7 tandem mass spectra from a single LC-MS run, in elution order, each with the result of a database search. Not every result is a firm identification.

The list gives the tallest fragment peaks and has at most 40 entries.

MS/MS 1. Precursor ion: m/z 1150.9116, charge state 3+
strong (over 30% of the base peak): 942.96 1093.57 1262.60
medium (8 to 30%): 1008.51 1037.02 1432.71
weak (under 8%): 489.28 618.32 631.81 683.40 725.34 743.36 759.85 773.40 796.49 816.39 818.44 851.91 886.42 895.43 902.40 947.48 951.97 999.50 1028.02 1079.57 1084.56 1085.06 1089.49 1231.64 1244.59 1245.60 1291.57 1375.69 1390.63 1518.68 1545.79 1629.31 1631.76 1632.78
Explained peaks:
| m/z | ion |
|---|---|
| 489.28 | y4 |
| 618.32 | y5 |
| 818.44 | y7 |
| 947.48 | y8 |
| 1262.60 | y11 |
| 631.81 | y11²⁺ |
| 1375.69 | y12 |
| 1432.71 | y13 |
| 1545.79 | y14 |
| 773.40 | y14²⁺ |
| 743.36 | b8 |
| 1089.49 | b11 |
| 1291.57 | b13 |
| 1390.63 | b14 |
| 1518.68 | b16 |
| 1244.59 | y11-H2O |
| 725.34 | b8-H2O |
| 1245.60 | y11-H2O+i |
Matches:
1. EVGGTDLATNMAMVGAIASILGIPSMESLEQSVR isolated at M+3, 0.90

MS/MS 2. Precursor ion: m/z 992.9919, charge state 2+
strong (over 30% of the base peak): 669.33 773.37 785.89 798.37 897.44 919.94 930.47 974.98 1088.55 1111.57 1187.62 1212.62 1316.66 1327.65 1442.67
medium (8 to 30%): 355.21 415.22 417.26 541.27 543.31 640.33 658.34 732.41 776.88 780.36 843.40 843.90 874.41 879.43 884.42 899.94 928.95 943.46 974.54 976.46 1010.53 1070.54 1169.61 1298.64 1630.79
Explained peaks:
| m/z | ion |
|---|---|
| 355.21 | y3 |
| 541.27 | y5 |
| 669.33 | y7 |
| 798.37 | y8 |
| 897.44 | y9 |
| 1010.53 | y10 |
| 1111.57 | y11 |
| 1212.62 | y12 |
| 1327.65 | y13 |
| 1442.67 | y14 |
| 785.89 | y15²⁺ |
| 843.40 | y16²⁺ |
| 899.94 | y17²⁺ |
| 943.46 | y18²⁺ |
| 415.22 | b4 |
| 543.31 | b5 |
| 658.34 | b6 |
| 773.37 | b7 |
| 874.41 | b8 |
| 1088.55 | b10 |
| 1187.62 | b11 |
| 1316.66 | b12 |
| 1630.79 | b16 |
| 884.42 | b17²⁺ |
| 919.94 | b18²⁺ |
| 780.36 | y8-H2O |
| 879.43 | y9-H2O |
| 776.88 | y15-H2O²⁺ |
| 640.33 | b6-H2O |
| 1070.54 | b10-H2O |
| 1169.61 | b11-H2O |
| 1298.64 | b12-H2O |
| 843.90 | y16²⁺+i |
Matches:
1. VSIDKDN[Deamidated]TTIVEGAGEHAK, 0.99

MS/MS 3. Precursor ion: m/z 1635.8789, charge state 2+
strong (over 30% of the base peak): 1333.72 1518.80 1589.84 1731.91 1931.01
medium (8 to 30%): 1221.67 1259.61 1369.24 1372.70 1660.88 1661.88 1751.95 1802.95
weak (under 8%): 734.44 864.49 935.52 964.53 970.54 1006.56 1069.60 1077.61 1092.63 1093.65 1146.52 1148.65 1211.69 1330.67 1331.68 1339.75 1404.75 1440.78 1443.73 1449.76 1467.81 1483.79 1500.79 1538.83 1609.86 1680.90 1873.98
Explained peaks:
| m/z | ion |
|---|---|
| 734.44 | y6 |
| 964.53 | y8 |
| 1092.63 | y9 |
| 1221.67 | y10 |
| 1518.80 | y13 |
| 1589.84 | y14 |
| 1660.88 | y15 |
| 1731.91 | y16 |
| 1802.95 | y17 |
| 1873.98 | y18 |
| 1931.01 | y19 |
| 1333.72 | y28²⁺ |
| 1369.24 | y29²⁺ |
| 1404.75 | y30²⁺ |
| 1483.79 | y32²⁺ |
| 970.54 | b11 |
| 1069.60 | b12 |
| 1211.69 | b14 |
| 1339.75 | b16 |
| 1467.81 | b18 |
| 1538.83 | b19 |
| 1609.86 | b20 |
| 1680.90 | b21 |
| 1751.95 | b22 |
| 1500.79 | y13-H2O |
| 1449.76 | b18-H2O |
| 1661.88 | y15+i |
Matches:
1. FGVSAAAPVAVVAAGAGAAAAAPAEEKTEFDVILK isolated at M+1, 0.99

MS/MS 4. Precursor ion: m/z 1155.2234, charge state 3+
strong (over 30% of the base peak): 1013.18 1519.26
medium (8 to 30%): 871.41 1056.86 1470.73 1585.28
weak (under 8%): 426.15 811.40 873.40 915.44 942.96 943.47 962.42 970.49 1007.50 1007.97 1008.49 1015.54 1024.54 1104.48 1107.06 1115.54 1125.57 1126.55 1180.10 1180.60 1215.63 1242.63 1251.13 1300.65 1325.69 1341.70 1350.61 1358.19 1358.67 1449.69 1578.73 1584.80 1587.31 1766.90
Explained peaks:
| m/z | ion |
|---|---|
| 871.41 | y7 |
| 970.49 | y8 |
| 942.96 | y17²⁺ |
| 1007.50 | y18²⁺ |
| 1180.10 | y21²⁺ |
| 1215.63 | y22²⁺ |
| 1251.13 | y23²⁺ |
| 1300.65 | y24²⁺ |
| 1470.73 | y27²⁺ |
| 1519.26 | y28²⁺ |
| 1013.18 | y28³⁺ |
| 1584.80 | y29²⁺ |
| 1056.86 | y29³⁺ |
| 426.15 | b3 |
| 962.42 | b8 |
| 1104.48 | b10 |
| 1350.61 | b12 |
| 1449.69 | b13 |
| 1578.73 | b14 |
| 1242.63 | y23-NH3²⁺ |
| 1180.60 | y21²⁺+i |
Matches:
1. MYMPPENVAAFVVEPIQGEGGYIVPPMDFHK isolated at M+1, 0.90

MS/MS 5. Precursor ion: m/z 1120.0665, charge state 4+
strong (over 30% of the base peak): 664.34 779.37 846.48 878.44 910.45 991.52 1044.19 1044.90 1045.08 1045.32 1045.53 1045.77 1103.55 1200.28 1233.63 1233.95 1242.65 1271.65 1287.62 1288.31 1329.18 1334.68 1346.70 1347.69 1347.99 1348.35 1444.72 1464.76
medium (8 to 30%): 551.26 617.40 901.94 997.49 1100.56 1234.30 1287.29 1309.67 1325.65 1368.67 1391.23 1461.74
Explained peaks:
| m/z | ion |
|---|---|
| 617.40 | y5 |
| 846.48 | y7 |
| 1347.69 | y12 |
| 1461.74 | y13 |
| 910.45 | y16²⁺ |
| 1334.68 | y24²⁺ |
| 1391.23 | y25²⁺ |
| 1464.76 | y26²⁺ |
| 1100.56 | y29³⁺ |
| 1200.28 | y32³⁺ |
| 1271.65 | y34³⁺ |
| 551.26 | b5 |
| 664.34 | b6 |
| 779.37 | b7 |
| 878.44 | b8 |
| 991.52 | b9 |
| 997.49 | b18²⁺ |
| 1329.18 | b24²⁺ |
| 1287.29 | b35³⁺ |
| 1368.67 | b37³⁺ |
| 1444.72 | y13-NH3 |
| 901.94 | y16-NH3²⁺ |
| 1233.63 | y22-NH3²⁺ |
| 1103.55 | b10-NH3 |
| 1287.62 | b35³⁺+i |
Matches:
1. LGEHNIDVLEGNEQFINAAKIITHPNFNGN[Deamidated]TLDNDIMLIK isolated at M+1, 0.85

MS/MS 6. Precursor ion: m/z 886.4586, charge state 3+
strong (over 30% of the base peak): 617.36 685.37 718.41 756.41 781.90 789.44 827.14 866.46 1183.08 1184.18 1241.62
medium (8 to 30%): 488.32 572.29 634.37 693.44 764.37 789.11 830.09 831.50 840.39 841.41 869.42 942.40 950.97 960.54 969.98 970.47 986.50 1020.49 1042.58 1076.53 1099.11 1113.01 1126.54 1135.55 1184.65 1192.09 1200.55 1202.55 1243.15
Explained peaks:
| m/z | ion |
|---|---|
| 488.32 | y4 |
| 617.36 | y5 |
| 718.41 | y6 |
| 831.50 | y7 |
| 960.54 | y8 |
| 950.97 | y17²⁺ |
| 986.50 | y18²⁺ |
| 572.29 | b5 |
| 685.37 | b6 |
| 756.41 | b7 |
| 866.46 | b8-H2O |
Matches:
1. TEDLLIAQPDTGEQ[Deamidated]ALEITETLVR isolated at M+1, 0.80
2. TEDLLIAQ[Deamidated]PDTGEQALEITETLVR isolated at M+1, 0.05

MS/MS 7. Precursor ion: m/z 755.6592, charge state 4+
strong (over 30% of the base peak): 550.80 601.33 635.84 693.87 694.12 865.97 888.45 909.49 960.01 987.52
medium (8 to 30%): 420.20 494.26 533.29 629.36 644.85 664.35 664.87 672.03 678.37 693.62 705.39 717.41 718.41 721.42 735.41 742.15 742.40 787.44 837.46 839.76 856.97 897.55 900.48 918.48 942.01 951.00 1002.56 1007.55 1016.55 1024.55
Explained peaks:
| m/z | ion |
|---|---|
| 629.36 | y11²⁺ |
| 721.42 | y13²⁺ |
| 837.46 | y15²⁺ |
| 865.97 | y16²⁺ |
| 909.49 | y17²⁺ |
| 960.01 | y18²⁺ |
| 1016.55 | y19²⁺ |
| 888.45 | b8 |
| 987.52 | b9 |
| 494.26 | b9²⁺ |
| 550.80 | b10²⁺ |
| 601.33 | b11²⁺ |
| 644.85 | b12²⁺ |
| 856.97 | y16-H2O²⁺ |
| 900.48 | y17-H2O²⁺ |
| 951.00 | y18-H2O²⁺ |
| 1007.55 | y19-H2O²⁺ |
| 635.84 | b12-H2O²⁺ |
| 664.35 | b13-H2O²⁺ |
Matches:
1. KAM[Oxidation]LEDIAVLTSGTMIAEDLGLKLENVK isolated at M+1, 0.90

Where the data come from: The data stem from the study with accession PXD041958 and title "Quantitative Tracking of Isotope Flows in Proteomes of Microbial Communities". Digest: trypsin. Instrument used: LTQ Orbitrap Velos. Fragmentation used: CID.